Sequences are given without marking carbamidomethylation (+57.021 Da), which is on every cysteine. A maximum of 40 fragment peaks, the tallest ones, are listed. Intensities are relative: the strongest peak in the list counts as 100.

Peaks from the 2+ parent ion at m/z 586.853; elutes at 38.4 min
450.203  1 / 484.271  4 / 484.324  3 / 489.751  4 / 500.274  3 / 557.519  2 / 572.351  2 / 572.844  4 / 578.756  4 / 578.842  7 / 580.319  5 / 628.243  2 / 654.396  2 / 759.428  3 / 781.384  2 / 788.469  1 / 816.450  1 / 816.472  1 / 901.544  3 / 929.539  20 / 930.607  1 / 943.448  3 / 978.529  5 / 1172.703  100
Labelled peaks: 484.271: y5-17; 484.324: b4; 654.396: b6-18; 759.428: b7; 816.450: b8; 901.544: a9; 929.539: b9; 1172.703: p
Rank 1: RITLSTSGIPK, very likely
Modifications: none
Formula: C51H93N15O16
Monoisotopic mass: 1171.6925 Da
Cleavages seen: 4 of 10
Source protein: Probable dual-specificity RNA methyltransferase RlmN (rlmN, A5FJ06)
Organism: Flavobacterium johnsoniae
Precursor neutral mass: 1171.691 Da
Residues whose order the peaks leave open: R1-L4, S5-S7, P10-K11

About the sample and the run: The biological material was derived from Flavobacterium johnsoniae. The sample: medium: CYE medium. The proteins had been digested by trypsin. Data were collected on timsTOF Pro.